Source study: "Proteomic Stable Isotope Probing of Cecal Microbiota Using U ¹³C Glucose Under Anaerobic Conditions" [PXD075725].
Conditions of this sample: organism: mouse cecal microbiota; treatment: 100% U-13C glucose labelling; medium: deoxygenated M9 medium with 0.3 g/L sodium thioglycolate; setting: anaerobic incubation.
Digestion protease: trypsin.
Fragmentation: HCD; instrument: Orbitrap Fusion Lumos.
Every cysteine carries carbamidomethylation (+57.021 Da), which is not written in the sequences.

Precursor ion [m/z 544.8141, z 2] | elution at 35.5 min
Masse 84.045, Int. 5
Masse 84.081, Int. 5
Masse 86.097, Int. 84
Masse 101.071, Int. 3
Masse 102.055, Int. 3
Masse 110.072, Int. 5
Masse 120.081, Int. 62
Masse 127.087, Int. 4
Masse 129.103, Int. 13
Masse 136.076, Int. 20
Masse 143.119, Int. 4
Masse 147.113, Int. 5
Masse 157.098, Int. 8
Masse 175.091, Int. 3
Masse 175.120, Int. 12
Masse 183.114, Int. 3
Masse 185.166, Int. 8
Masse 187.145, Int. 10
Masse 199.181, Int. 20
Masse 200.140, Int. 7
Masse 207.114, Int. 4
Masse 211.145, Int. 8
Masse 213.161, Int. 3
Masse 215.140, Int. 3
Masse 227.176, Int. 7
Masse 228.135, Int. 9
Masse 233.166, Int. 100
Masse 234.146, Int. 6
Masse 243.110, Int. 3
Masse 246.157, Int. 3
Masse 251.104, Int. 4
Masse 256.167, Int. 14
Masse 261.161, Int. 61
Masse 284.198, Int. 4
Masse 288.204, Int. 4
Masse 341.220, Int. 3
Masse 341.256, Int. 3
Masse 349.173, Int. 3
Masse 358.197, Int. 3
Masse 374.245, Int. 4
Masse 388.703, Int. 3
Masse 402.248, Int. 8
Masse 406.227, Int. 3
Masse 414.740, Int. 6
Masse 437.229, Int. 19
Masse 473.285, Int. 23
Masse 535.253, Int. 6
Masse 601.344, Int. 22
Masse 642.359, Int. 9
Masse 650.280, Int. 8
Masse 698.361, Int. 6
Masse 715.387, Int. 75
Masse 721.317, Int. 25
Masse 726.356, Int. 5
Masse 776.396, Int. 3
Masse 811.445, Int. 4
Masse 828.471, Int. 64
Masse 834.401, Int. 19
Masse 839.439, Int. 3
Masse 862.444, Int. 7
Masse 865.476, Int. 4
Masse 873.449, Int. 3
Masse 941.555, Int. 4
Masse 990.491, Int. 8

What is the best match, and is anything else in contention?
FLINQANIR, probability 90% / FLINQANLR, probability 10%

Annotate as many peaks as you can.
imm. Q-17 = 84.045; imm. L/I = 86.097; imm. Q = 101.071; imm. F = 120.081; y1 = 175.120; int LI-28 = 199.181; int IN-28 = 200.140; int LI = 227.176; int IN = 228.135; a2 = 233.166; int NQ = 243.110; b2 = 261.161; y2 = 288.204; int LIN = 341.220; y6^2 = 358.197; b3 = 374.245; y3 = 402.248; y7-17^2 = 406.227; y7^2 = 414.740; y4 = 473.285; y5 = 601.344; y6-17 = 698.361; y6 = 715.387; y7-17 = 811.445; y7 = 828.471; y8 = 941.555

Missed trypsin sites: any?
None.

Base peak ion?
The ion a2 accounts for m/z 233.166: the first 2 residues (FL), charge 1+, minus CO.

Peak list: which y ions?
y1, y2, y3, y4, y5, y6, y7 and y8.